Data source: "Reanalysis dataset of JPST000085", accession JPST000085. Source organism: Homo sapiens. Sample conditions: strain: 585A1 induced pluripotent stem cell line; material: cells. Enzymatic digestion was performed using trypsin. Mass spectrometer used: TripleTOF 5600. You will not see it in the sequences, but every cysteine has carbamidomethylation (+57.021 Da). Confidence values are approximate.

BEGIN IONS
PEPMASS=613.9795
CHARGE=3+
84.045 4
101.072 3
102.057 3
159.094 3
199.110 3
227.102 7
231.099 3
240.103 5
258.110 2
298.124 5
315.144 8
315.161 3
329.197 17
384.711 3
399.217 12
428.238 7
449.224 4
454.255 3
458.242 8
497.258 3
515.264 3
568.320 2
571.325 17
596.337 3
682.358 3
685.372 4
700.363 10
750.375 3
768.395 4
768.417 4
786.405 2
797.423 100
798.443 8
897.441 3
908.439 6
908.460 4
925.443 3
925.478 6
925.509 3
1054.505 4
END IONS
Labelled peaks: 329.197 y3 +GPR | 458.242 y4 +E | 571.325 y5 +L | 700.363 y6 +E | 797.423 y7 +P | 399.217 y7²⁺ | 925.478 y8 +Q | 1054.505 y9 +E | 315.144 b2 +WQ | 428.238 b3 +L | 515.264 b4 +S | 685.372 b6 +VA | 786.405 b7 +T | 682.358 y6-H2O | 908.439 y8-NH3 | 298.124 b2-NH3 | 497.258 b4-H2O | 768.395 b7-H2O | 897.441 b8-H2O | 199.110 int. PE-CO | 227.102 int. PE | 231.099 int. TE | 258.110 int. EQ | 84.045 imm(E-H2O) | 101.072 imm(Q) | 159.094 imm(W)
Possible sequences:
1. WQLSVATEQPELEGPR	very strong
Calculated monoisotopic mass: 1838.9163 Da; Precursor error: +0.2 ppm; Intensity explained: 83%; Bond coverage: 11 of 15; Protein: Nucleolar RNA helicase 2 (DDX21, Q9NR30); Position in protein: 703-718; Observed mass: 1838.917 Da